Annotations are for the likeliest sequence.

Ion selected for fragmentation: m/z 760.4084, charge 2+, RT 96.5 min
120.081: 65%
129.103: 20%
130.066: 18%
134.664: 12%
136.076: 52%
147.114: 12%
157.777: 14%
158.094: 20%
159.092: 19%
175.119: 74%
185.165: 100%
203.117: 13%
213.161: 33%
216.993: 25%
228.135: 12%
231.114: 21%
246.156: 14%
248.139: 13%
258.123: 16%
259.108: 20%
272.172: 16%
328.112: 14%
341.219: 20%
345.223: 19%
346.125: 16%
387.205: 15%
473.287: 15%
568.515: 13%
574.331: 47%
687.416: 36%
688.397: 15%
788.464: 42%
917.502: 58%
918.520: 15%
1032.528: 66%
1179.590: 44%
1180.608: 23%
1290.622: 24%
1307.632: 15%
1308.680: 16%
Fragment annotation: 175.119: y1 +R, 246.156: y2 +A, 345.223: y3 +V, 473.287: y4 +Q, 574.331: y5 +T, 687.416: y6 +I, 788.464: y7 +T, 917.502: y8 +E, 1032.528: y9 +D, 1179.590: y10 +F, 213.161: b2 +LV, 341.219: b3 +Q, 158.094: y1-NH3, 1290.622: y11-NH3, 185.165: a2, 228.135: internal-VQ, 328.112: internal-DET-H2O, 346.125: internal-DET, 120.081: immonium F
Peptide matches:
1. LVQFDETITQVAR (confidence 99%)
Modified residues: none | Elemental formula: C67H110N18O22 | Calculated monoisotopic mass: 1518.8042 Da | Precursor error: -1.3 ppm | Intensity explained: 65% | Backbone bonds with an ion: 11 of 12 | Source protein: Arginine--tRNA ligase (argS, B4ETN5) | Organism: Proteus mirabilis | Order taken from the database: L1-V2

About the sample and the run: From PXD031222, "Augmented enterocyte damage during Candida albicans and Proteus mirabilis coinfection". Species listed for the study: Candida albicans and Proteus mirabilis HI4320. Enzymatic digestion was performed using trypsin. Which instrument? Q Exactive HF.